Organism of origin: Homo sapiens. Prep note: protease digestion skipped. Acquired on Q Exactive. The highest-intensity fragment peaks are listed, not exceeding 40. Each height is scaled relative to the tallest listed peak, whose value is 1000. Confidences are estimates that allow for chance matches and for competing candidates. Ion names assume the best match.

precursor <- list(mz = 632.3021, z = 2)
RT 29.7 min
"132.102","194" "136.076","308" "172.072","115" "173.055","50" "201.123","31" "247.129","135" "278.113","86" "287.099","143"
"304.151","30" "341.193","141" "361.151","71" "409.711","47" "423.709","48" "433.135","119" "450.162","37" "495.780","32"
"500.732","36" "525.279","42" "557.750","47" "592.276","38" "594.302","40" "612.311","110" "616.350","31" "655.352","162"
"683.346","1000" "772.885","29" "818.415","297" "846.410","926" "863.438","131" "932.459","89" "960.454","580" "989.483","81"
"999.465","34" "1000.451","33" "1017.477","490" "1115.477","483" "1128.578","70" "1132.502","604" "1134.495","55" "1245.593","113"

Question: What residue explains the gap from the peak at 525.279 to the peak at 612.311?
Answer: With a residue mass of 87.032, serine (S) matches the gap of 87.032.

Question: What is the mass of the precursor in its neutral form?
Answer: From (m/z − 1.00728) × 2 we get 1262.590 Da.

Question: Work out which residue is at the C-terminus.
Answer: Residue: leucine or isoleucine (L/I).

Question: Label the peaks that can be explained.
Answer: 132.10 = y1, 247.13 = y2, 304.15 = y3, 341.19 = b3, 525.28 = b5, 612.31 = b6, 683.35 = b7, 846.41 = b8, 423.71 = b8(2+), 960.45 = b9, 1017.48 = b10, 1132.50 = b11, 594.30 = b6-H2O, 999.47 = b10-H2O, 1000.45 = b10-NH3, 500.73 = b10-NH3(2+), 1115.48 = b11-NH3, 557.75 = b11-H2O(2+), 655.35 = a7, 818.42 = a8, 932.46 = a9, 989.48 = a10, 172.07 = internal NG, 173.06 = internal GD, 278.11 = internal YN, 287.10 = internal NGD, 450.16 = internal YNGD, 136.08 = Y immonium

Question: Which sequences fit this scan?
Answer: SPRPSSAYNGDL, 99%

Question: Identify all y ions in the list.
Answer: y1, y2 and y3.